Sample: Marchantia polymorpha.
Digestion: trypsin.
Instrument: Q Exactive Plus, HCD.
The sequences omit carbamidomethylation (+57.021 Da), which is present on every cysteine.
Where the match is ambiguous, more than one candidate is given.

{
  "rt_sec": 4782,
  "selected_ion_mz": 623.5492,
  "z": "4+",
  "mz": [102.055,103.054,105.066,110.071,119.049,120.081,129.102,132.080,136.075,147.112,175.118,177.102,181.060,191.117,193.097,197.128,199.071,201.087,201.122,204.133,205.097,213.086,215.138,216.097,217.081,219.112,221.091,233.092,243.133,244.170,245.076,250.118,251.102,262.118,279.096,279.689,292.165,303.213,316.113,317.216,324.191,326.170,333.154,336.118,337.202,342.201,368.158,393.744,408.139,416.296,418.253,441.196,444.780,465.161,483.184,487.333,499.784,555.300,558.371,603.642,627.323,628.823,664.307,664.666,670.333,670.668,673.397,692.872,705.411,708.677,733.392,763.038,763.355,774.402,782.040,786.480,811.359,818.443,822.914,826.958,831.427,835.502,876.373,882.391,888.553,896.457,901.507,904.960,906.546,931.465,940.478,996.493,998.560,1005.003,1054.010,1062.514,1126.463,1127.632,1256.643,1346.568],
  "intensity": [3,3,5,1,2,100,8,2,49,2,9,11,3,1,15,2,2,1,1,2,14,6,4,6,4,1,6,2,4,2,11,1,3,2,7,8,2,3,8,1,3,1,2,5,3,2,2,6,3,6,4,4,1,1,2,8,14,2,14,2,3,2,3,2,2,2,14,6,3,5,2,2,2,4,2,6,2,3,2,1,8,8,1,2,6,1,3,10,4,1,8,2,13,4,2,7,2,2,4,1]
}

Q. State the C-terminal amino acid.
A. Arginine, R.

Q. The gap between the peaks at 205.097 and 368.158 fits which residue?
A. The gap equals 163.061 and corresponds to tyrosine (Y), which has a residue mass of 163.063.

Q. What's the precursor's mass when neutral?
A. It is 2490.168 Da, since (m/z − 1.00728) × 4 gives that value.

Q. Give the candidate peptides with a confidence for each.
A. FGYDEAFNYKEEPDLDAALKR (confidence 99%)

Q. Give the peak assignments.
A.
immonium F: 120.081
immonium Y: 136.075
internal-GY-CO: 193.097
y6: 673.397
b2: 205.097
y9 2+: 499.784
y5: 558.371
y9: 998.560
internal-DE: 245.076
a2: 177.102
y15 2+: 904.960
y1: 175.118
y4: 487.333
y16 2+: 940.478
internal-DEA: 316.113
y14 2+: 831.427
y5 2+: 279.689
y18 2+: 1062.514
internal-YD: 279.096
y12 2+: 692.872
y7: 786.480
y3: 416.296
internal-PD: 213.086
y7 2+: 393.744
internal-GY: 221.091
internal-GYD: 336.118
y18 3+: 708.677
internal-DE-CO: 217.081
y13 2+: 774.402
y11: 1256.643
y17 2+: 1005.003
internal-PDLD: 441.196
y8: 901.507
internal-YD-CO: 251.102
immonium E: 102.055
internal-YDE: 408.139
y6 2+: 337.202
y2: 303.213
y16 3+: 627.323
internal-YK: 292.165
y17 3+ 13C: 670.668
b4: 483.184
y20 3+: 782.040
y4 2+: 244.170
y10-H2O 2+: 555.300
y15 3+: 603.642
internal-FN: 262.118
b3: 368.158
internal-AFN: 333.154
y14-NH3 2+: 822.914
y19 3+: 763.038
y17-NH3 2+: 996.493
y11 2+: 628.823
y17 3+: 670.333
internal-AF-CO: 191.117
internal-EA: 201.087
b11-H2O: 1346.568
internal-AF: 219.112
internal-PDL: 326.170
internal-GYDE: 465.161
y16-H2O 2+: 931.465

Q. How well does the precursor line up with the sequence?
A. The theoretical m/z is 623.5499, which gives an error of -1.1 ppm.

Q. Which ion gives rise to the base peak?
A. Assignment for m/z 120.081: immonium F, i.e. the immonium ion of phenylalanine.